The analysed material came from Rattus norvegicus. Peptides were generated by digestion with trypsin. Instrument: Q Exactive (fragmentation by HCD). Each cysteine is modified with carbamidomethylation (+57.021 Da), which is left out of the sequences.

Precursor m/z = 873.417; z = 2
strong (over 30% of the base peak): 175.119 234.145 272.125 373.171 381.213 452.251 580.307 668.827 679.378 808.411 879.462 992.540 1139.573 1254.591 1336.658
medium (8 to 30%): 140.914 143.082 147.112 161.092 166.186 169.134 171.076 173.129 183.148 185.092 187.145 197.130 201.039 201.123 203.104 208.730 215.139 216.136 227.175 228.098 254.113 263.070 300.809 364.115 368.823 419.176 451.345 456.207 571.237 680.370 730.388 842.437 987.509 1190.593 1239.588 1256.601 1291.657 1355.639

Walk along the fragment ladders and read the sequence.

The neutral mass calculated from the precursor m/z 873.417 and charge 2+ is 1744.819 Da.

y fragments, read from the C-terminus, starting with one water and one proton (19.018):
y1 147.112: +128.094 = K
y2 234.145: +87.033 = S
y3 381.213: +147.068 = F
y4 452.251: +71.038 = A
y ion 580.307: +128.056 = a gap (could be Q, or A + G, in either order)
y ion 679.378: +99.071 = V
y ion 808.411: +129.033 = E
y ion 879.462: +71.051 = A
y ion 992.540: +113.078 = L/I
y ion 1139.573: +147.033 = M(+15.99)
y ion 1254.591: +115.018 = D
y ion 1355.639: +101.048 = T
Subtracting the last y ion from MH+: 390.19 = a gap (residues unknown)

Reading, N- to C-terminus: [gap 390.19]TDM[Oxidation]LAEV[gap 128.056]AFSK (unresolved stretches are given as masses). Mass does not tell L from I, so L stands for either.

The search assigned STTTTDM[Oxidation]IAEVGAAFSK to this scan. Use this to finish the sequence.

- STTT: calculated 390.175, observed 390.19
- GA: calculated 128.059, observed 128.056
Peptide mass: 1744.819 Da (calculated).

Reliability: high, 99%
Peak labels: y1 = 147.11, y2 = 234.15, y3 = 381.21, y4 = 452.25, y6 = 580.31, y7 = 679.38, y8 = 808.41, y9 = 879.46, y10 = 992.54, y11 = 1139.57, y12 = 1254.59, y13 = 1355.64, y2-18 = 216.14, y13-64 = 1291.66, b2-18 = 171.08, b3-18 = 272.13, b4-18 = 373.17, a2 = 161.09, internal AA = 143.08, internal DM[Oxidation] = 263.07, internal TDM[Oxidation] = 364.12, internal TTTD = 419.18